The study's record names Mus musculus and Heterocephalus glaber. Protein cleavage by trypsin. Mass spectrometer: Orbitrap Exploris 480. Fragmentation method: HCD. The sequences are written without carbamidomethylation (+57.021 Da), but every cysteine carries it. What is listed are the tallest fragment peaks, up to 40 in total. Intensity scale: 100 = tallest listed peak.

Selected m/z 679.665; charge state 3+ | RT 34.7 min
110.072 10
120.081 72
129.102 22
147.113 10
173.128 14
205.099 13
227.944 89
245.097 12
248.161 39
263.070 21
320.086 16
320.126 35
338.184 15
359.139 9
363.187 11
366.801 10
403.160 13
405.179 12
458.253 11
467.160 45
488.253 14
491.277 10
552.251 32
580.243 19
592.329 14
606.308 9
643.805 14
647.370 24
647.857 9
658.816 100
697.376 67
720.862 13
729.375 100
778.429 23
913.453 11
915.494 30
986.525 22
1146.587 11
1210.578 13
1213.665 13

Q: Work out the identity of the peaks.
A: 147.113 [y1 +K], 248.161 [y2 +T], 363.187 [y3 +D], 491.277 [y4 +K], 592.329 [y5 +T], 778.429 [y7 +SV], 915.494 [y8 +H], 458.253 [y8++], 986.525 [y9 +A], 1213.665 [y11 +NL], 729.375 [y13++ +PM(+15.99)], 205.099 [b2 +FG], 320.126 [b3 +D], 467.160 [b4 +M(+15.99)], 580.243 [b5 +I], 129.102 [y1-H2O], 697.376 [y13-CH4SO++], 720.862 [y13-NH3++], 403.160 [b4-CH4SO], 552.251 [a5], 245.097 [int. PM(+15.99)], 263.070 [int. DM(+15.99)], 359.139 [int. PM(+15.99)N], 110.072 [H immonium], 120.081 [F immonium]

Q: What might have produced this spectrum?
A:
  FGDM(+15.99)IPM(+15.99)NLAHSVTKDTK: high

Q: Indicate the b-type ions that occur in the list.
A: b2, b3, b4 and b5.

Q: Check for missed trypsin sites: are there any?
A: The enzyme failed to cut after K15, giving a count of 1.

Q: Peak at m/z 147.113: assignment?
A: For m/z 147.113, the assignment is y1: the last residue (K), charge 1+.